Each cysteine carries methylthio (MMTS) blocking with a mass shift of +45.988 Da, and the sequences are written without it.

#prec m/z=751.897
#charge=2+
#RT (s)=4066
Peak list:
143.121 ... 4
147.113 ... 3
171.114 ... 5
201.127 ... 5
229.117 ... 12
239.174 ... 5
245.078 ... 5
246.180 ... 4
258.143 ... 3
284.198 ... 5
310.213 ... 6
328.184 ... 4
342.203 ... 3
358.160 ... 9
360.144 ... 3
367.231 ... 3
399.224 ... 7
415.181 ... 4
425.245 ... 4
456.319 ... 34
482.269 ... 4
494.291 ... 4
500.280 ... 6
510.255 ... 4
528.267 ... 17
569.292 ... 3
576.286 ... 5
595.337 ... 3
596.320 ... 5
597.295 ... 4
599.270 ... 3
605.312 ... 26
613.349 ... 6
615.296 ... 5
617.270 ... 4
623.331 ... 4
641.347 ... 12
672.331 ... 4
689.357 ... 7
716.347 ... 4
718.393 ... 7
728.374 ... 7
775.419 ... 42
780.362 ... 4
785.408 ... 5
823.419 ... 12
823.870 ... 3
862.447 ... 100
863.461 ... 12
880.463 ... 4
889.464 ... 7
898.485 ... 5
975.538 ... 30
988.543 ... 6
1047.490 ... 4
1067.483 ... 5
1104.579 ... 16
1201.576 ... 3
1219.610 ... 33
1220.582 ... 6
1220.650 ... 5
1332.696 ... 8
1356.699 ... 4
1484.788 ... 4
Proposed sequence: GLLDEISGLCPLVK
Posterior probability: 99%
Modifications: only the fixed ones
Monoisotopic mass: 1501.7884 Da
Matched intensity: 78%
Cleavages seen: 11 of 13
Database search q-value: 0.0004
Source protein: Uncharacterized protein (Tb07.27E10.590, Q57ZG0)
Protein positions: 586-599
Protein's organism: Trypanosoma brucei
Measured neutral mass: 1501.779 Da
Marked peaks:
y8 862.447
y7 775.419
y4 456.319
y11 1219.610
y9 975.538
y5 605.312
b5 528.267
y10 1104.579
y8 M+1 863.461
b6 641.347
int LD 229.117
int LDE 358.160
y12 1332.696
b4 399.224
b7 728.374
y6 718.393
int PLV 310.213
a6 613.349
int IS 201.127
int DE 245.078
b3 284.198
b2 171.114
b9 898.485
b8 785.408
b9-H2O 880.463
b10 1047.490
b5-H2O 510.255
b13 1356.699
a2 143.121
b6-H2O 623.331
y2 246.180
y11-H2O 1201.576
y1 147.113
int LLD 342.203
int ISG 258.143
int LCP 360.144

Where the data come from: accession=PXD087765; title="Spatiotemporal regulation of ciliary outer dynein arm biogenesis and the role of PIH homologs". Organism: Trypanosoma brucei. Sample details: genotype: PIH1D1 RNAi knockdown. The proteins were cleaved with trypsin. Instrument of acquisition: TripleTOF 5600.